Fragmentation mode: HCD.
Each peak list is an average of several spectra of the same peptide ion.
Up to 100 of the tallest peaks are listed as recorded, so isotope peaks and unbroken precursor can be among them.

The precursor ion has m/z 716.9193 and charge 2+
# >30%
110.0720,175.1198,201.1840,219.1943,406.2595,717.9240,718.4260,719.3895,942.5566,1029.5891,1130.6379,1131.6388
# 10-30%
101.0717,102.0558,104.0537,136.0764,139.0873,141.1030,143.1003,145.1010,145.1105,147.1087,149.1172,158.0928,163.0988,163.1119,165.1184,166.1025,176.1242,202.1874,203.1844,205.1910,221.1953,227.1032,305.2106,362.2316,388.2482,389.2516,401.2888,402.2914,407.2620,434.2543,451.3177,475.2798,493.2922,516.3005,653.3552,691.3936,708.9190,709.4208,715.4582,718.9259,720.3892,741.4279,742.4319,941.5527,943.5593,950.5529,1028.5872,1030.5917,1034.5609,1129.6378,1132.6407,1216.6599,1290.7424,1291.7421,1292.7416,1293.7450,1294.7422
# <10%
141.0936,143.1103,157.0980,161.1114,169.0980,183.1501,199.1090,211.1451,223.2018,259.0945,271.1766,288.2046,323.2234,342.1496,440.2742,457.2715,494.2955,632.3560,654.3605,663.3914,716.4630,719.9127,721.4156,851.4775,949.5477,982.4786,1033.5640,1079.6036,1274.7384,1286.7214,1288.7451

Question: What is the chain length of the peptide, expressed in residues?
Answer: 10 residues in total.

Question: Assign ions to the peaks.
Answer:
  102.0558 immonium E
  158.0928 y1-NH3
  175.1198 y1
  176.1242 y1+i
  271.1766 y2-NH3
  288.2046 y2
  305.2106 tag ion
  401.2888 y3
  406.2595 b1
  407.2620 b1+i
  475.2798 b2-H2O
  493.2922 b2
  494.2955 b2+i
  691.3936 a4
  719.3895 b4
  720.3892 b4+i

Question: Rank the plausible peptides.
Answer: (itraq8)-TSPELAELLR
Posterior probability: 99%